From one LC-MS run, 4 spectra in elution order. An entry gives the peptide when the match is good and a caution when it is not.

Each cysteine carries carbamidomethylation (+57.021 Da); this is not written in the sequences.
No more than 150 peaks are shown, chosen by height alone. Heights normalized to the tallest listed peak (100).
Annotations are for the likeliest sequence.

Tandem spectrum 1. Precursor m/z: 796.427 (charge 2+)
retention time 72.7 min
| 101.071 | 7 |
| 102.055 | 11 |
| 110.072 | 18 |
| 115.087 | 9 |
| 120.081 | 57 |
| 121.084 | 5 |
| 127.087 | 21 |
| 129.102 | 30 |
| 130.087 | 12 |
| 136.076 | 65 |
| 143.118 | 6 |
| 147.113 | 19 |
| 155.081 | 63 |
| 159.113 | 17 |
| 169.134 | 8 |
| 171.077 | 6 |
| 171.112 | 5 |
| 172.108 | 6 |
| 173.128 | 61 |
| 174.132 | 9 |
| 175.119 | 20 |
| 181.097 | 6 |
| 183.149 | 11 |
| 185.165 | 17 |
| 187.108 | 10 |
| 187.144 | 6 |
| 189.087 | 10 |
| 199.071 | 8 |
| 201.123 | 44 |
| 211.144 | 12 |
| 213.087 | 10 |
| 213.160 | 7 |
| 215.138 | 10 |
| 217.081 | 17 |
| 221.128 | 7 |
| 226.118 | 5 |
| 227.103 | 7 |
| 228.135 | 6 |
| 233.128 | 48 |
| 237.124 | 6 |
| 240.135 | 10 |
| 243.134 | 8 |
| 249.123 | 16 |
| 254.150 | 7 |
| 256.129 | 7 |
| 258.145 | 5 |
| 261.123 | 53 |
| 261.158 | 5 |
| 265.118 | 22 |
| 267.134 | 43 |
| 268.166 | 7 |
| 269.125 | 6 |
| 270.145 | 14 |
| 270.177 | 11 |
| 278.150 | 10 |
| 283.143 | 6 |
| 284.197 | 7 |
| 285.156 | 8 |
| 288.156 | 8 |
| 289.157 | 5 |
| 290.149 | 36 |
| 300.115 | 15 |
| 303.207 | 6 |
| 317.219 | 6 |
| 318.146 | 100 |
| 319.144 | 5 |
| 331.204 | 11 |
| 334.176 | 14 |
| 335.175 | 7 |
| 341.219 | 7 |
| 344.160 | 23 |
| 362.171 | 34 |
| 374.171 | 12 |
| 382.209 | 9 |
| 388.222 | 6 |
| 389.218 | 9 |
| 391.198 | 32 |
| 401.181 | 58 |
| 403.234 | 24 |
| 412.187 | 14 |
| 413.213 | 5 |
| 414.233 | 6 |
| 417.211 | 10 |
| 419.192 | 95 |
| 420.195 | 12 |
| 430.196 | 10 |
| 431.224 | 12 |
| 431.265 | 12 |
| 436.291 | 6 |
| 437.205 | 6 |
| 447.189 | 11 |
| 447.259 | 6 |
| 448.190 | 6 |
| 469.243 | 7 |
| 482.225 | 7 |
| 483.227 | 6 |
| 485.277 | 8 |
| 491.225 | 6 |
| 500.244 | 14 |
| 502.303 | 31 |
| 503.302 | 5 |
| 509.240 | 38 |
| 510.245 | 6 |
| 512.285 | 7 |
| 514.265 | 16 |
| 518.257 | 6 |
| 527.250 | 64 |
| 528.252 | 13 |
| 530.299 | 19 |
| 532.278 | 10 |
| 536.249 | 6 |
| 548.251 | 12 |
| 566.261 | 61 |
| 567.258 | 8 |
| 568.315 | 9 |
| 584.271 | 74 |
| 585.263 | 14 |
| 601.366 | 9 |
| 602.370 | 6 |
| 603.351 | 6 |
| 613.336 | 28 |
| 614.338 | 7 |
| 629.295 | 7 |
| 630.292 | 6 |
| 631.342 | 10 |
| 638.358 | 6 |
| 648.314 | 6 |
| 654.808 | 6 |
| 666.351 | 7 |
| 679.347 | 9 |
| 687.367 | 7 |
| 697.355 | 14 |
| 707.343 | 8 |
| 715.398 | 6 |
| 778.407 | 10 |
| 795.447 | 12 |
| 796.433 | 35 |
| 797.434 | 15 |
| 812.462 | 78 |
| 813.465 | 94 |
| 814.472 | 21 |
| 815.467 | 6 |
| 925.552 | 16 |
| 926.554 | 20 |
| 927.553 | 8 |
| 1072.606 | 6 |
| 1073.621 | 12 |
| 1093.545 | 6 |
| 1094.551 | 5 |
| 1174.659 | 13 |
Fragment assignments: 147.113: y1, 317.219: y3, 431.265: y4, 601.366: y6, 812.462: y8, 925.552: y9, 1072.606: y10, 201.123: b2, 288.156: b3, 778.407: b7, 129.102: y1-18, 130.087: y1-17, 414.233: y4-17, 270.145: b3-18, 173.128: a2, 102.055: immonium E, 120.081: immonium F, 121.084: immonium F M+1, 174.132: a2 M+1, 602.370: y6 M+1, 813.465: y8 M+1, 814.472: y8 M+2, 926.554: y9 M+1, 927.553: y9 M+2
Plausible peptides:
#1 SLSETFLPNGINGIK at M+2, favoured
Neutral mass: 1590.839 Da (M+2 peak)

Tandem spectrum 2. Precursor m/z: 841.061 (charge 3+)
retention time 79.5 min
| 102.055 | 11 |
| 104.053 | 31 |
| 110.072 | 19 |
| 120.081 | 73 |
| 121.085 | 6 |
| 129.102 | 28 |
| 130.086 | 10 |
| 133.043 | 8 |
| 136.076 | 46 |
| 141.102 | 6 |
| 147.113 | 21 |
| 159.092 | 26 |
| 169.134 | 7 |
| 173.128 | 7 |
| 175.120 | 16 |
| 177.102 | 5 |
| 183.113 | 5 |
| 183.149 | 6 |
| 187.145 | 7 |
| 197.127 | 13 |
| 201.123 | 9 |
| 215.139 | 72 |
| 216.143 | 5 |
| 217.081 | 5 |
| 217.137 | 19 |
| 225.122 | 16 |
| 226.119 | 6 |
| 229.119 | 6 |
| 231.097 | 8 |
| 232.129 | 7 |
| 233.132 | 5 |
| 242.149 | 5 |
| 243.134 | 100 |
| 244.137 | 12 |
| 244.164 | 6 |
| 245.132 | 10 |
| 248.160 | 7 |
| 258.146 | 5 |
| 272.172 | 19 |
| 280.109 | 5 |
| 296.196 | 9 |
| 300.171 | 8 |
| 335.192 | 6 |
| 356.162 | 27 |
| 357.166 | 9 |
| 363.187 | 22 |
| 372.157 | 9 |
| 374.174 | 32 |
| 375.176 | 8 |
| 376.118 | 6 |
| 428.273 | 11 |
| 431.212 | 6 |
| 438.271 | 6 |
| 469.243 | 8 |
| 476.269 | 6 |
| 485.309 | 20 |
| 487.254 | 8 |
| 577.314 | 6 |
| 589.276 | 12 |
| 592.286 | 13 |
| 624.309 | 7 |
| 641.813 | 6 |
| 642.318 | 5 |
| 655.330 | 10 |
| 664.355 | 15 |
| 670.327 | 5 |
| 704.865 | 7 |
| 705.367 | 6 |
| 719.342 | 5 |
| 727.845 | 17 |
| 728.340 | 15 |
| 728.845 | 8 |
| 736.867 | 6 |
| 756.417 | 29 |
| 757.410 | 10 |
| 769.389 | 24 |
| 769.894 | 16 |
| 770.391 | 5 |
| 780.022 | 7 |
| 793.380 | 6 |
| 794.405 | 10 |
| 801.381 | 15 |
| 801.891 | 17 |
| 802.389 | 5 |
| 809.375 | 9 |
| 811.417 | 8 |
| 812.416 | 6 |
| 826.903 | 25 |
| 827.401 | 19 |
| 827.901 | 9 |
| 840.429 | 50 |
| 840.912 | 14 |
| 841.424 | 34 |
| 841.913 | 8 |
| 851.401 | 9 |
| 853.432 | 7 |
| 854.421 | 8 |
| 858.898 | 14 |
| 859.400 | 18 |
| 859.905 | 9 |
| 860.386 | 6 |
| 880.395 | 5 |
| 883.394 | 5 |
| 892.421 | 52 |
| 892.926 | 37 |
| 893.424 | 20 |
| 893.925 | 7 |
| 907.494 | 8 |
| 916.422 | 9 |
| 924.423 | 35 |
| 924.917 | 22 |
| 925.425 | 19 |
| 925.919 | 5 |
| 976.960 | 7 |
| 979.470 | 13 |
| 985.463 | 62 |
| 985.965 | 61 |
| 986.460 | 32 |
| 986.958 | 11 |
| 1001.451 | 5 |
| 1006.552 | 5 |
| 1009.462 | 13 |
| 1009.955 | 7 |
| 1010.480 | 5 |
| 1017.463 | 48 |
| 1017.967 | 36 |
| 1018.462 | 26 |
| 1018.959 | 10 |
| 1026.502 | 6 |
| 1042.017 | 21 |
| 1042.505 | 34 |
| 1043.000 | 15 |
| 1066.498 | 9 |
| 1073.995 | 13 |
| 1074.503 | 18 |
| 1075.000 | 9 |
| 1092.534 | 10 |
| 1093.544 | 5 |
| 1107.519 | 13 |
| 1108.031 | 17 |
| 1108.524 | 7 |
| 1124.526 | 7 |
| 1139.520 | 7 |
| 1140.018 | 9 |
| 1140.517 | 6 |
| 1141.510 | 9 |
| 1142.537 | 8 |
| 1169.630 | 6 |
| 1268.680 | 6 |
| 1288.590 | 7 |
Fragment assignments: 175.120: y1, 272.172: y2, 428.273: y3, 756.417: y6, 736.867: y12^2, 801.381: y13^2, 858.898: y14^2, 924.423: y15^2, 1017.463: y16^2, 1073.995: y17^2, 1139.520: y18^2, 243.134: b2, 374.174: b3, 487.254: b4, 853.432: y7-18, 854.421: y7-17, 1001.451: y8-17, 704.865: y12-64^2, 769.389: y13-64^2, 826.903: y14-64^2, 892.421: y15-64^2, 985.463: y16-64^2, 1107.519: y18-64^2, 225.122: b2-18, 356.162: b3-18, 469.243: b4-18, 655.330: b5-18, 102.055: a1, 215.139: a2, 376.118: int(MDE), 431.212: int(MLW), 104.053: immonium M, 159.092: immonium W, 216.143: a2 M+1, 244.137: b2 M+1, 357.166: b3-18 M+1, 375.176: b3 M+1, 705.367: y12-64^2 M+1, 769.894: y13-64^2 M+1, 770.391: y13-64^2 M+2, 827.401: y14-64^2 M+1, 827.901: y14-64^2 M+2, 859.400: y14^2 M+1, 859.905: y14^2 M+2, 892.926: y15-64^2 M+1, 893.424: y15-64^2 M+2, 893.925: y15-64^2 M+3, 924.917: y15^2 M+1, 925.425: y15^2 M+2, 925.919: y15^2 M+3, 985.965: y16-64^2 M+1, 986.460: y16-64^2 M+2, 986.958: y16-64^2 M+3, 1017.967: y16^2 M+1, 1018.462: y16^2 M+2, 1018.959: y16^2 M+3, 1074.503: y17^2 M+1, 1075.000: y17^2 M+2, 1140.018: y18^2 M+1, 1140.517: y18^2 M+2
Plausible peptides:
#1 ELMLWMDEVNLQM(+15.99)DAQERPR at M+1, secure
Modifications: oxidation on M13 | Matched intensity: 54% | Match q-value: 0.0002 | Protein's organism: Homo sapiens | Neutral mass: 2520.161 Da (M+1 peak)

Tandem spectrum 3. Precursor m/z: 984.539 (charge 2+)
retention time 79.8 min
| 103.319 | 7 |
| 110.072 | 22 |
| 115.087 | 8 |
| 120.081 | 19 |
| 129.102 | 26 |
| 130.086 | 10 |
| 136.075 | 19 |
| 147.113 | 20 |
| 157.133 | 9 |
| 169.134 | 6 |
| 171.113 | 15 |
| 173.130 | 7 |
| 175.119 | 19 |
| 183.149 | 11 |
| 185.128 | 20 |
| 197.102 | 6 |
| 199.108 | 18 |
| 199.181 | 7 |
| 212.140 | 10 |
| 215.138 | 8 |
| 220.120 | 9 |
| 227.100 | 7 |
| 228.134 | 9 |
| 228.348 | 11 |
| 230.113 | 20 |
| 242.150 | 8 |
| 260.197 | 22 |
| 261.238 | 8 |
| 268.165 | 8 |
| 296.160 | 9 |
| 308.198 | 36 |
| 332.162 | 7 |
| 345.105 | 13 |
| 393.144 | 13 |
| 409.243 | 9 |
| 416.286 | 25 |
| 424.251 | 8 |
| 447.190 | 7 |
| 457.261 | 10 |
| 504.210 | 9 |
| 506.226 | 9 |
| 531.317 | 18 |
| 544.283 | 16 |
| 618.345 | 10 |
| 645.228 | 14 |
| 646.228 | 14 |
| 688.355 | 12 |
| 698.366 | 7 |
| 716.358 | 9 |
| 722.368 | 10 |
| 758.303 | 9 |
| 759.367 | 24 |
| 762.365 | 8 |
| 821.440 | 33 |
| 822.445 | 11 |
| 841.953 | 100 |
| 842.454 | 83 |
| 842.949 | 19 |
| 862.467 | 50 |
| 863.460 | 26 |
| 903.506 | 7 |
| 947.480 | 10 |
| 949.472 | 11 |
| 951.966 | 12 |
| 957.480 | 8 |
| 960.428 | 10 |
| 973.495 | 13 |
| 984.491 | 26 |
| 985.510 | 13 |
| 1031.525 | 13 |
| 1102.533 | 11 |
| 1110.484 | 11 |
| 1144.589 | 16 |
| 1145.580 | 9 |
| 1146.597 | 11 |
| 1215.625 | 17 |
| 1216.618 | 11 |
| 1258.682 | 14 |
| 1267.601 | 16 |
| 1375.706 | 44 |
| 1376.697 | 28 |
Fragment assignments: 147.113: y1, 260.197: y2, 416.286: y4, 531.317: y5, 618.345: y6, 862.467: y8, 1375.706: y13, 688.355: y13^2, 841.953: y16^2, 185.128: b2, 129.102: y1-18, 130.086: y1-17, 268.165: b3-18, 157.133: a2, 296.160: int(TPP), 308.198: int(PPL), 332.162: int(PFS), 409.243: int(ITPP), 447.190: int(PFSN(+0.98)), 504.210: int(PFSN(+0.98)G), 120.081: immonium F, 842.454: y16^2 M+1, 842.949: y16^2 M+2
Plausible peptides:
#1 AITPPLPESTVPFSN(+0.98)GVLK, secure
Modifications: deamidation on N15 | Matched intensity: 44% | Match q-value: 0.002 | Protein's organism: Homo sapiens | Neutral mass: 1967.063 Da

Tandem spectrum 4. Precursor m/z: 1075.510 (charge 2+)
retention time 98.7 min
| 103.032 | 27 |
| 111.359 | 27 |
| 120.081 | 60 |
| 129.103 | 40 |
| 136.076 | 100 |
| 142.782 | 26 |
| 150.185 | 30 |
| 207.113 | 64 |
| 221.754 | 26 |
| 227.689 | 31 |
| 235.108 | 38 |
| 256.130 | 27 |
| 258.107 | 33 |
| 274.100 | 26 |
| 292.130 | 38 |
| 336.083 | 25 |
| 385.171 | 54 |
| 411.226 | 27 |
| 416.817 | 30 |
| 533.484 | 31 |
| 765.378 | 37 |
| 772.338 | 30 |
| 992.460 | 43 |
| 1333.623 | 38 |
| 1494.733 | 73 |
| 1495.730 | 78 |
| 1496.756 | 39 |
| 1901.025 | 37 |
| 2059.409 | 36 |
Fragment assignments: 765.378: y6, 1494.733: y13, 235.108: b2, 292.130: b3, 129.103: y1-18, 207.113: a2, 258.107: int(AGE), 120.081: immonium F, 136.076: immonium Y, 1495.730: y13 M+1
Plausible peptides:
#1 YAGESFPGIYDAIFDIENK at M+1, uncertain
Neutral mass: 2149.005 Da (M+1 peak)

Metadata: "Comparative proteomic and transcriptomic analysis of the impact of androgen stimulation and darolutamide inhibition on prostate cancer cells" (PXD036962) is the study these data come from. The sample is from Homo sapiens. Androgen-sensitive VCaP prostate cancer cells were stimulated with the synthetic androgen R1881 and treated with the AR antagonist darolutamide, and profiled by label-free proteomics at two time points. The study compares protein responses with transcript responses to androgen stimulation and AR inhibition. Sample details: strain: VCaP; material: prostate cancer cell line. Proteins were subjected to digestion with trypsin. How were the spectra acquired? On Q Exactive Plus, using HCD.